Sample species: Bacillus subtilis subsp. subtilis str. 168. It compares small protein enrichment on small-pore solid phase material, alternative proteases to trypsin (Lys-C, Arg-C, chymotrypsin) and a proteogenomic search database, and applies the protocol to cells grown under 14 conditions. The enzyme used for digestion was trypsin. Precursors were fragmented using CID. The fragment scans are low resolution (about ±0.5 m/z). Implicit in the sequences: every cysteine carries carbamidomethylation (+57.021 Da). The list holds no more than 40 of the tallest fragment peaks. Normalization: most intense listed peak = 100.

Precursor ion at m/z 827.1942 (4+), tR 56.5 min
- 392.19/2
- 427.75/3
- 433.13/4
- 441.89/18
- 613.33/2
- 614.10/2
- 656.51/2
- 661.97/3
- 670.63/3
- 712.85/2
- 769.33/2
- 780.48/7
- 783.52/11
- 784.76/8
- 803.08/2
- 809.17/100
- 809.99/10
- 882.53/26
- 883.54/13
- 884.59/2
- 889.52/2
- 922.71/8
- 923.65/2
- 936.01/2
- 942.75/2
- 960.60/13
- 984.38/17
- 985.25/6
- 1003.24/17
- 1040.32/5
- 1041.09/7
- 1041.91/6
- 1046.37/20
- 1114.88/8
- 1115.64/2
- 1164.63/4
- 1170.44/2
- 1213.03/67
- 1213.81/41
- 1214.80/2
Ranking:
* GVRTAPSNVPVFNPAFDITPHDLISGIITEK - 90%
Modifications: none
Theoretical neutral mass: 3304.7456 Da
Error: +0.6 ppm
Matched intensity: 59%
Backbone bonds with an ion: 5 of 30
Measured neutral mass: 3304.748 Da
Annotated peaks:
809.17  y22 3+
1213.03  y22 2+
882.53  b9
441.89  b9 2+
984.38  y18 2+
883.54  b9 M+1
783.52  b8
1114.88  y20 2+
670.63  b13 2+
661.97  y12 2+
656.51  y18 3+